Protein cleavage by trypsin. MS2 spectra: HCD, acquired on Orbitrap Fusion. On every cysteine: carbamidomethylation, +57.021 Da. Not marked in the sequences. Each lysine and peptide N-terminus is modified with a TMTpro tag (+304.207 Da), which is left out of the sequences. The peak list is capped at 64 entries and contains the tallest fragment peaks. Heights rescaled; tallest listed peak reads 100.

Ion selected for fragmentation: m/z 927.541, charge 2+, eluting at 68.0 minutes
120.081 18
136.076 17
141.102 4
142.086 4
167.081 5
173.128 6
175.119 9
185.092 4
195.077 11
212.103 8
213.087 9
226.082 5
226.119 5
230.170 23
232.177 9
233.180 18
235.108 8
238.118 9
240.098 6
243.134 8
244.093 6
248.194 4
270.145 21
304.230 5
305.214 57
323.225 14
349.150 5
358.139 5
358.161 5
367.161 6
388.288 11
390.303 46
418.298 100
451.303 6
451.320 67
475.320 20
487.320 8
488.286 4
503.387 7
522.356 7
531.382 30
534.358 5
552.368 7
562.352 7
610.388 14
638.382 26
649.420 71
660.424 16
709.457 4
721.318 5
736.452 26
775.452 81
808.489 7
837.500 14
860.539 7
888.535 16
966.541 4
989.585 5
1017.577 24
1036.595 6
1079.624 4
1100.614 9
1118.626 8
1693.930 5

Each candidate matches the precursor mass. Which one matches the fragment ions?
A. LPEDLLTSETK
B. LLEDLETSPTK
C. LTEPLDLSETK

It's B: LLEDLETSPTK. Matched b and y ion counts: 3 for A, 14 for B and 3 for C.

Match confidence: very high
Interpreted peaks:
- 418.30: b1+
- 775.45: b4+
- 649.42: y3+
- 451.32: y1+
- 305.21: intact tag
- 390.30: a1+
- 531.38: b2+
- 736.45: y4+
- 1017.58: b6+
- 660.42: b3+
- 888.54: b5+
- 837.50: y5+
- 1100.61: b7-H2O+
- 1118.63: b7+
- 243.13: int LE
- 552.37: y2+
- 503.39: a2+
- 860.54: a5+
- 358.16: int LED
- 167.08: int SP-H2O
- 989.59: a6+
- 534.36: y2-H2O+
- 185.09: int SP
- 1079.62: y7+
- 966.54: y6+